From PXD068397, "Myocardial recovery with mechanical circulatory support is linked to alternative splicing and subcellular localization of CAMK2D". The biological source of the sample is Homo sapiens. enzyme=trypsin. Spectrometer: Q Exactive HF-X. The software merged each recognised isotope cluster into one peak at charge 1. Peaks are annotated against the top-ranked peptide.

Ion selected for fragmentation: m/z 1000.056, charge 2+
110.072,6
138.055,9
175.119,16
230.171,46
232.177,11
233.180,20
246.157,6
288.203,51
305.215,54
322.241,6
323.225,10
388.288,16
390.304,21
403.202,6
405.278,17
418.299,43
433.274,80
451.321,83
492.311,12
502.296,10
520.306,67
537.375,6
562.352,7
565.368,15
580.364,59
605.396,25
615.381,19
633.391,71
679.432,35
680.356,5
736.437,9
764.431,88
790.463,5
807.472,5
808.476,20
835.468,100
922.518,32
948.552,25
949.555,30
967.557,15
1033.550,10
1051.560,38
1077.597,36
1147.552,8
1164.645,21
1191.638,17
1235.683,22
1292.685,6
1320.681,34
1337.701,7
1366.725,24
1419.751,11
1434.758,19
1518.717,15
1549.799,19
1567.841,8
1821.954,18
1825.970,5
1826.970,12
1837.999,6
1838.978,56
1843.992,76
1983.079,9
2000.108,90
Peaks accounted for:
ion	m/z
whole tag	305.215
int SIMA	403.202
a1+	405.278
b1+	433.274
y1+	451.321
a2+	492.311
b2-H2O+	502.296
b2+	520.306
y2-H2O+	562.352
y2+	580.364
a3+	605.396
b3-H2O+	615.381
b3+	633.391
y3+	679.432
a4+	736.437
b4+	764.431
y4-H2O+	790.463
a5+	807.472
y4+	808.476
b5+	835.468
y5+	922.518
b6+	948.552
b6+ M+1	949.555
y6-H2O+	1033.550
y6+	1051.560
b7+	1077.597
y7+	1164.645
b8+	1191.638
y8+	1235.683
a9+	1292.685
b9+	1320.681
y9+	1366.725
b10+	1419.751
Assignment: (tmtpro)-QSIMAIQ(deam)NEVEK(tmtpro) (prob. 99%)
Chemical formula: C74[13C]14H149N17[15N]4O28S
Intensity explained: 62%
Cleavages seen: 11 of 11
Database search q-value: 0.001
Protein match: Alpha-actinin-2 (ACTN2, P35609)
Measured neutral mass: 1998.097 Da
Order taken from the database: none